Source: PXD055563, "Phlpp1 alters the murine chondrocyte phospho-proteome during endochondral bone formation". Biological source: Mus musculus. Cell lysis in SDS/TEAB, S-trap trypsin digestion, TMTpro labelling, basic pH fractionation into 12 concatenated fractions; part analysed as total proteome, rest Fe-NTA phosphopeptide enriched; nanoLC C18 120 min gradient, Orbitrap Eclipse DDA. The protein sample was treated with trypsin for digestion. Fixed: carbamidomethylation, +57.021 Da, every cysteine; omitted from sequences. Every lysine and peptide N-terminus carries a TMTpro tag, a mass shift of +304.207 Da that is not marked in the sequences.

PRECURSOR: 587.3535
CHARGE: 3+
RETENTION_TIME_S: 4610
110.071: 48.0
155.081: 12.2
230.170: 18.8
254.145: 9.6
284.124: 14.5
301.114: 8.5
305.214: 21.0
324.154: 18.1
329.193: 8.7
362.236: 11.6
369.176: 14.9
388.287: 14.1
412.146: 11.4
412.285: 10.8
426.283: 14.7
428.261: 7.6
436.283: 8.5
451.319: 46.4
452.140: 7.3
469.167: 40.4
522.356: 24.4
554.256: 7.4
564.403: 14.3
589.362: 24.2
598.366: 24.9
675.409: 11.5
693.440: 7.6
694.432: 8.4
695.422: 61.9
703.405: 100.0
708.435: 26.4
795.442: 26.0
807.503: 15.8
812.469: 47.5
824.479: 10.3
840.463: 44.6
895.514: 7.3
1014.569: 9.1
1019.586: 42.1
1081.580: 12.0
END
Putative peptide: GLNNHLVWAK
Confidence: 99%
Chemical formula: C69[13C]14H132N18[15N]4O19; Intensity explained: 48%; Bond coverage: 8 of 9; From protein: Bifunctional phosphoribosylaminoimidazole carboxylase/phosphoribosylaminoimidazole succinocarboxamide synthetase (Paics, Q9DCL9); Residues: 392-401; Species: Mus musculus; Termini: one end was not made by the enzyme; Residues the ladder does not order: L2-N3
Fragment ions: 110.071 is H immonium, 305.214 is intact tag, 362.236 is b1, 451.319 is y1, 522.356 is y2, 589.362 is b3, 675.409 is a4, 703.405 is b4, 708.435 is y3, 807.503 is y4, 812.469 is a5, 840.463 is b5